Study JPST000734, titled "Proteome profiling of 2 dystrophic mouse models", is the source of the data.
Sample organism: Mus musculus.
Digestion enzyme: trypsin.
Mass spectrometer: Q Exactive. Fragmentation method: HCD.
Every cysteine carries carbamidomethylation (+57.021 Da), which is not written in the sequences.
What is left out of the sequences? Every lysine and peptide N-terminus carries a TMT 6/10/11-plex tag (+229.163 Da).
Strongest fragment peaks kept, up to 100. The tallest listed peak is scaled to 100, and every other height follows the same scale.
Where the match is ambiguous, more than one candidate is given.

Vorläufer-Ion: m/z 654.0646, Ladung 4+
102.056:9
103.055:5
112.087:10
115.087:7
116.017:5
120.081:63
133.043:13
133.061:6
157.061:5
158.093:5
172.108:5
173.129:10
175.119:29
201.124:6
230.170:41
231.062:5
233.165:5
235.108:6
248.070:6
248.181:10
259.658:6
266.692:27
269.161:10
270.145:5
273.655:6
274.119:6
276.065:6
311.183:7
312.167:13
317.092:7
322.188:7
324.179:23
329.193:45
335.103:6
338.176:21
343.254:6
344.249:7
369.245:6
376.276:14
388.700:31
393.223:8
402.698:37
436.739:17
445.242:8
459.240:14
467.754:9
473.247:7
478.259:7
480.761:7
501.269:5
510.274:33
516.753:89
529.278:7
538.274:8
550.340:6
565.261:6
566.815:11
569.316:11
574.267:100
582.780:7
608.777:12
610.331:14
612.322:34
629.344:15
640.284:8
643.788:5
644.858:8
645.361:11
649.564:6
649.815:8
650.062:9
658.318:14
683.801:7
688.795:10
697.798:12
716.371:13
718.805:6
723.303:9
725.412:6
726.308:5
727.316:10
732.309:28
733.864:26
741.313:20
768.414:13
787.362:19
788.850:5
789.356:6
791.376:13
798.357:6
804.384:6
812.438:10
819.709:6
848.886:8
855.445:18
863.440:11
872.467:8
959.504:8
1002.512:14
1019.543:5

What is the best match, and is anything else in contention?
RCEELDDCSSIFSGVGSRPGR, probability 99%

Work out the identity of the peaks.
175.12 = y1 +R, 329.19 = y3 +PG, 629.34 = y6 +GSR, 393.22 = y8^2 +GV, 872.47 = y9 +S, 436.74 = y9^2, 1019.54 = y10 +F, 510.27 = y10^2, 566.82 = y11^2 +I, 610.33 = y12^2 +S, 733.86 = y14^2 +CS, 791.38 = y15^2 +D, 848.89 = y16^2 +D, 273.66 = b2^2 +RC, 338.18 = b3^2 +E, 804.38 = b4 +E, 402.70 = b4^2, 459.24 = b5^2 +L, 516.75 = b6^2 +D, 574.27 = b7^2 +D, 697.80 = b9^2 +CS, 741.31 = b10^2 +S, 158.09 = y1-17, 311.18 = y3-18, 312.17 = y3-17, 612.32 = y6-17, 768.41 = y8-17, 855.45 = y9-17, 1002.51 = y10-17, 501.27 = y10-18^2, 529.28 = b2-17, 658.32 = b3-17, 787.36 = b4-17, 565.26 = b7-18^2, 688.80 = b9-18^2, 732.31 = b10-18^2, 788.85 = b11-18^2, 649.56 = precursor-18^4, 173.13 = SI-28 internal, 201.12 = SI internal, 231.06 = DD internal, 235.11 = FS internal, 248.07 = CS internal, 276.07 = DC internal, 317.09 = CSS-18 internal, 335.10 = CSS internal, 102.06 = imm. E, 112.09 = imm. R-17, 120.08 = imm. F, 133.04 = imm. C(cam), 230.17 = whole tag, 649.82 = precursor-18^4 13C, 650.06 = precursor-18^4 13C2, 789.36 = b11-18^2 13C

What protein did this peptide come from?
Unconventional myosin-XVIIIa (Myo18a, A0A4Y5WWJ7), residues 2052 to 2072.

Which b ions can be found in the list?
b2, b3, b4, b5, b6, b7, b9 and b10.